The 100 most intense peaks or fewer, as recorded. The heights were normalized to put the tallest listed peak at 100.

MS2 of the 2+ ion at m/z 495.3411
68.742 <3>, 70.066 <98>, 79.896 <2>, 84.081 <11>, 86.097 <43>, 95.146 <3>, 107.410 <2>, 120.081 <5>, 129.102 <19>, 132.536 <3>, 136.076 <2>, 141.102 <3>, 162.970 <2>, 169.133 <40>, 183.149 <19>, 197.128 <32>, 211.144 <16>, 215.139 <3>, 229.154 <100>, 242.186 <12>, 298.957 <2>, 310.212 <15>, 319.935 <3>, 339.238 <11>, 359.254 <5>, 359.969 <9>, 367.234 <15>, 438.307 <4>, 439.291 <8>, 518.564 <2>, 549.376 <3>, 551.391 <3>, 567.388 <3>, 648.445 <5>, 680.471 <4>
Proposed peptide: LPVIKPLPL [high, 99%]
Elemental formula: C50H88N10O10; Theoretical neutral mass: 988.6685 Da; Matched intensity: 83%; Bonds covered: 6 of 8; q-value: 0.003; Neutral mass: 988.668 Da; Peptide ends: one end was not made by the enzyme; Stretches of unproven order: L1-P2, P8-L9
Peak labels:
70.066,imm. P
84.081,imm. K-NH3
86.097,imm. L/I
169.133,internal PV-CO
183.149,a2
197.128,internal PV
211.144,b2
229.154,y2
242.186,internal IK
310.212,b3
339.238,internal IKP
438.307,internal PVIK
439.291,y4
551.391,b5
567.388,y5
648.445,b6
680.471,y6

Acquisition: Material from Saccharomyces cerevisiae was analysed. The peptides result from digestion with trypsin. Measurements were performed with Q Exactive HF as the instrument.